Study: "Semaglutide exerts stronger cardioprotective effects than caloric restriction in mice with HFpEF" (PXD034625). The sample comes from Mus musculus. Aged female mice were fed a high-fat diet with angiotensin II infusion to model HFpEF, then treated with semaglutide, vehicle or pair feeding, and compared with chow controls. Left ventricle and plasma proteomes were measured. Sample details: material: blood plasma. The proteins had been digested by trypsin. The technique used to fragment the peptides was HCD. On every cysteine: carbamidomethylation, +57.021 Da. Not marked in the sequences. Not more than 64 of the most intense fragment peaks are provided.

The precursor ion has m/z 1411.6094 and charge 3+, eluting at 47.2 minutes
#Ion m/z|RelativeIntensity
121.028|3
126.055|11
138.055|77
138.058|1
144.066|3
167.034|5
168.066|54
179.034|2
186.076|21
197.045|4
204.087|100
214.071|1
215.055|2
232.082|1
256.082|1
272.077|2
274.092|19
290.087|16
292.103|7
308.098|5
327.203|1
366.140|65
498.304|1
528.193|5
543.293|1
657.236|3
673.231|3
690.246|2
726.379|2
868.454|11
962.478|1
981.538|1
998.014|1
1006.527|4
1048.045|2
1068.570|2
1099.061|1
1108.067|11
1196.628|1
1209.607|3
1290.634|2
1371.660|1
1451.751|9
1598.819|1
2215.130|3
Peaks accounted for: y4 498.30 | y8 868.45 | y9 981.54 | y10 1068.57 | y11 1196.63 | y14 1451.75 | y14^2 726.38 | y15 1598.82 | b3 327.20 | b5-H2O 543.29 | HexNAc fragment oxonium 138.06 | HexNAc fragment oxonium 144.07 | HexNAc-2H2O oxonium 168.07 | HexNAc-H2O oxonium 186.08 | HexNAc oxonium 204.09 | NeuAc-H2O oxonium 274.09 | NeuGc-H2O oxonium 290.09 | NeuAc oxonium 292.10 | NeuGc oxonium 308.10 | HexHexNAc oxonium 366.14 | Hex2HexNAc oxonium 528.19 | HexHexNAcNeuAc oxonium 657.24 | Y0^2 1006.53 | Y1^2 1108.07 | Y2^2 1209.61 | Y3^2 1290.63 | Y4^2 1371.66 | Y1 2215.13
Match: VN(+2220.77)LSFPSAQSLPASDTHLK, probability 0.90
Modified residues: an N-glycan of composition HexNAc4Hex5NeuAc1NeuGc1 on N2
Calculated monoisotopic mass: 4231.8048 Da
Bond coverage: 8 of 18
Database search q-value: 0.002
Protein: Pregnancy zone protein (Pzp, Q61838)
Location: 567-585
Protein's organism: Mus musculus
Neutral mass: 4231.806 Da
Residues the ladder does not order: V1-L3, P6-A8, P12-D15, T16-K19